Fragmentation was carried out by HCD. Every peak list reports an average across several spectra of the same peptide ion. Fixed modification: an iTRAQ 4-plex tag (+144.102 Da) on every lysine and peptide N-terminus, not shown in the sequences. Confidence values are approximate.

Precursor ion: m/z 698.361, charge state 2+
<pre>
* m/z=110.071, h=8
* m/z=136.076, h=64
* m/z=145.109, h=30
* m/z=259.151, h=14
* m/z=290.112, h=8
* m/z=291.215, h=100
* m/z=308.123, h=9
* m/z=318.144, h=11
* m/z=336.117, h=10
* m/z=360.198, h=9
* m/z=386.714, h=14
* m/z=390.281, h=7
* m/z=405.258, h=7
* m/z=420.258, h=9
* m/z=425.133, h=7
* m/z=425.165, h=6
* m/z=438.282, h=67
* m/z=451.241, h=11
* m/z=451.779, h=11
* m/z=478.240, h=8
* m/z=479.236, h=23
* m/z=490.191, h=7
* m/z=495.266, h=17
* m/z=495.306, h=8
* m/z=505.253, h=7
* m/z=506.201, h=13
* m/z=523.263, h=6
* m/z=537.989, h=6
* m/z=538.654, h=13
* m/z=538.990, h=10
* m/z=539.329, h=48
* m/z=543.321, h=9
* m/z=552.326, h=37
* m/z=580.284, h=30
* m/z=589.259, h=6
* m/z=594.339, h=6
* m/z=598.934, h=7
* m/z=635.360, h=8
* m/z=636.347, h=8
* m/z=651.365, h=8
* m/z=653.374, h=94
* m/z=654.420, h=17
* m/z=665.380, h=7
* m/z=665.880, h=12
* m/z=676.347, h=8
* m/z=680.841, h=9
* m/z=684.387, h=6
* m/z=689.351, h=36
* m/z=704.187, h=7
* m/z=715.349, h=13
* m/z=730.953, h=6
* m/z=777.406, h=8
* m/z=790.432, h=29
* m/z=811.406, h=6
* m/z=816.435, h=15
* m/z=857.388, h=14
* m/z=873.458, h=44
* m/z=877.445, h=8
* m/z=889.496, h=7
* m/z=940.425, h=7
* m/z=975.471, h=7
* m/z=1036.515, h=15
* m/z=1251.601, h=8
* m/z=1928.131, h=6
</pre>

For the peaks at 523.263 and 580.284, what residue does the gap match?
A difference of 57.021 is observed; it matches glycine (G), residue mass 57.021.

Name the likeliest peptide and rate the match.
NTYGYNTFK (confident, 99%)

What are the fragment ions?
136.076: immonium Y, 145.109: intact tag, 259.151: b(1), 291.215: y(1), 360.198: b(2), 438.282: y(2), 495.266: a(3), 505.253: b(3)-H2O, 523.263: b(3), 539.329: y(3), 580.284: b(4), 635.360: y(4)-H2O, 636.347: y(4)-NH3, 653.374: y(4), 689.351: prec-H2O++, 816.435: y(5), 857.388: b(6), 873.458: y(6), 940.425: b(7)-H2O, 1036.515: y(7)

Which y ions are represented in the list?
y1, y2, y3, y4, y5, y6 and y7.

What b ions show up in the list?
b1, b2, b3, b4 and b6.

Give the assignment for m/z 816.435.
The peak at m/z 816.435 comes from y(5), that is, the last 5 residues (YNTFK), charge 1+.